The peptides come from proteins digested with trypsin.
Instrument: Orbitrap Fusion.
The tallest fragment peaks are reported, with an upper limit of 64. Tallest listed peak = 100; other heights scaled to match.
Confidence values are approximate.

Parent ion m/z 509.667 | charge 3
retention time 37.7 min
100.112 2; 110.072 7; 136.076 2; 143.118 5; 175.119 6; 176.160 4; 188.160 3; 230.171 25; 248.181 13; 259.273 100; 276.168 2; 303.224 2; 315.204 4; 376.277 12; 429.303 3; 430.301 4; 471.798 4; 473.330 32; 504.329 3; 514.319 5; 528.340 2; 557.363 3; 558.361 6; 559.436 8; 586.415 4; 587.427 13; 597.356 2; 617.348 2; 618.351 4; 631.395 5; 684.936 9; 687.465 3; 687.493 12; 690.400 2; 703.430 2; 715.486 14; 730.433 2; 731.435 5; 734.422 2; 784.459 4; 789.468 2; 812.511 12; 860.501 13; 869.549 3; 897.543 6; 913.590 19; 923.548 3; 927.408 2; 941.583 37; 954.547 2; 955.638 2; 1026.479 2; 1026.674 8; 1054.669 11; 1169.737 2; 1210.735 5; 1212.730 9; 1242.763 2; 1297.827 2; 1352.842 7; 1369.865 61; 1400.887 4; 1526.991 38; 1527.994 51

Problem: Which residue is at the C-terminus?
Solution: K (lysine).

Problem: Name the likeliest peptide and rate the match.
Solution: [TMT6plex]-K[TMT6plex]QPELPK[TMT6plex] (confidence 98%)

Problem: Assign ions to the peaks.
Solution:
m/z 230.171: cleaved tag
m/z 376.277: y1
m/z 473.330: y2
m/z 559.436: a1
m/z 586.415: y3
m/z 587.427: b1
m/z 687.493: a2
m/z 715.486: b2
m/z 812.511: y5
m/z 913.590: a4
m/z 923.548: y6-NH3
m/z 941.583: b4
m/z 1026.674: a5
m/z 1054.669: b5
m/z 1526.991: parent
m/z 1527.994: parent iso1